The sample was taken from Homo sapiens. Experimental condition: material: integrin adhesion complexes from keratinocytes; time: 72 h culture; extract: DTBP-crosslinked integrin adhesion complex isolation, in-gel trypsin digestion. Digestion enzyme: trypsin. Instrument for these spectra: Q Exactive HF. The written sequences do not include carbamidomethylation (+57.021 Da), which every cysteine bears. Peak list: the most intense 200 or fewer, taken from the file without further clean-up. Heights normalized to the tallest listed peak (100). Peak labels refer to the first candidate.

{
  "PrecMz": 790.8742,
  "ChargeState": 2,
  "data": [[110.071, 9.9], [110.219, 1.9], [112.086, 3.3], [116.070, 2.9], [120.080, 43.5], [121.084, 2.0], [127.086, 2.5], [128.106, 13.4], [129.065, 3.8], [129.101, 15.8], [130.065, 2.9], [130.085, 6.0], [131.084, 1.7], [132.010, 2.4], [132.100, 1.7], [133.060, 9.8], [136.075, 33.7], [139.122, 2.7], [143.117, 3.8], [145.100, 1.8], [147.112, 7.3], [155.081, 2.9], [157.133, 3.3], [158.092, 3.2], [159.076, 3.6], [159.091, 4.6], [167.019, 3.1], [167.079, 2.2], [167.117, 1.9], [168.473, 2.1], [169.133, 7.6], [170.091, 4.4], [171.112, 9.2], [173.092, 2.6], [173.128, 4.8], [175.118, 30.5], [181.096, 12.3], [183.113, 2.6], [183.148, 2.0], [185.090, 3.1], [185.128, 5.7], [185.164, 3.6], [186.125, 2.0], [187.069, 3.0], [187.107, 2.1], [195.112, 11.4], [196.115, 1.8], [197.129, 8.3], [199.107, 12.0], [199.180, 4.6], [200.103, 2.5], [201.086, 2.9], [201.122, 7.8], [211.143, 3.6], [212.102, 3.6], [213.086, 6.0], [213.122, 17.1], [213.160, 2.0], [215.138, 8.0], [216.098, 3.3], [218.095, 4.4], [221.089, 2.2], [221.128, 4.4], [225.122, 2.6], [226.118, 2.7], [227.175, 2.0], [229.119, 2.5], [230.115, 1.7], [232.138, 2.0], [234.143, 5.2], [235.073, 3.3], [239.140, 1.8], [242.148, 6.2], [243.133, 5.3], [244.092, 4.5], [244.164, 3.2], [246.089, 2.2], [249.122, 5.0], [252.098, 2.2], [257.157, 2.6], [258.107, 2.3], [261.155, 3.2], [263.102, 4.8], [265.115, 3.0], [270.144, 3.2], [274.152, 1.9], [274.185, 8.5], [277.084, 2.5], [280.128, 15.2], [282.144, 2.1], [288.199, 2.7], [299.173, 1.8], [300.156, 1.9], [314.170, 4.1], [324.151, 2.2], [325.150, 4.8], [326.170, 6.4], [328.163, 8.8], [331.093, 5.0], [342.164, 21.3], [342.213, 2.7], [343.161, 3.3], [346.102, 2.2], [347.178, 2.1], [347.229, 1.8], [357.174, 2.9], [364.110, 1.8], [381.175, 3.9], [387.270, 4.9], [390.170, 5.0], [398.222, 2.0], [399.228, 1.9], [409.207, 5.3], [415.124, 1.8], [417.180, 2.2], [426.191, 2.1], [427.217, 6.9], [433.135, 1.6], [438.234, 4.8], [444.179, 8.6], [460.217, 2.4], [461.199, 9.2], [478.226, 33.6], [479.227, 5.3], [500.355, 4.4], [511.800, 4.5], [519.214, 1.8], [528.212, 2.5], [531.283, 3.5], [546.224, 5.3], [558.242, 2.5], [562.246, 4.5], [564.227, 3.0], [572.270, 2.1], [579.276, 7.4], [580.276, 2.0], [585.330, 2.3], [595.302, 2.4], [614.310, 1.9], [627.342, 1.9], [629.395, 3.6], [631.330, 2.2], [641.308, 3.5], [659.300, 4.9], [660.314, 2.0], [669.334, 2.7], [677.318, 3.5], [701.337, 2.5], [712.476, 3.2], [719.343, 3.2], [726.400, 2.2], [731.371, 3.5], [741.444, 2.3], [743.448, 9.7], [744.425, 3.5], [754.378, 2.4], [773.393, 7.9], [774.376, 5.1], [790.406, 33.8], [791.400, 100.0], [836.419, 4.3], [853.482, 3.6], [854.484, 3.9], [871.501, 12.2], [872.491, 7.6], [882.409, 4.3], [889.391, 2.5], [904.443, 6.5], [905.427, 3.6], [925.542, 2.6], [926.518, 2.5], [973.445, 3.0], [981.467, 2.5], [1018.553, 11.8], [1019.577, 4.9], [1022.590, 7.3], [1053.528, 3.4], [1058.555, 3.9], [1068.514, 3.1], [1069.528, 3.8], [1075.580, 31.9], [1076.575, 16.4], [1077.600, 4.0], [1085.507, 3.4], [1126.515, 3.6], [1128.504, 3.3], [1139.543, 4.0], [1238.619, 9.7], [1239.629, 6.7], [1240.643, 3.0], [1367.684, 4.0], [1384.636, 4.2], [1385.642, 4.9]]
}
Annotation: y1 = 133.060 | y2 = 280.128 | y3 = 381.175 | y4 = 478.226 | y5 = 579.276 | y8 = 904.443 | b2 = 243.133 | b3 = 390.170 | b5 = 564.227 | b6 = 677.318 | b7 = 774.376 | b8 = 889.391 | y2-17 = 263.102 | y4-18 = 460.217 | y4-17 = 461.199 | y5-17 = 562.246 | b2-18 = 225.122 | b3-64 = 326.170 | b5-18 = 546.224 | b6-18 = 659.300 | b10-18 = 1085.507 | a2 = 215.138 | internal TPT-18 = 282.144 | internal TPT = 300.156 | internal PDLT = 427.217 | imm. F = 120.080 | imm. F M+1 = 121.084 | y4 M+1 = 479.227 | y5 M+1 = 580.276
Rank 1: LEM(+15.99)SSLPDLTPTFN
Conf.: 90%
Modified residues: oxidation on M3
Molecular formula: C69H109N15O25S
Calculated monoisotopic mass: 1579.7440 Da
Share of listed intensity explained: 19%
Bond coverage: 11 of 13
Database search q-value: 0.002
Source protein: Laminin subunit beta-3 (LAMB3, Q13751)
Position in protein: 772-785
Neutral mass: 1579.734 Da
Stretches of unproven order: L1-E2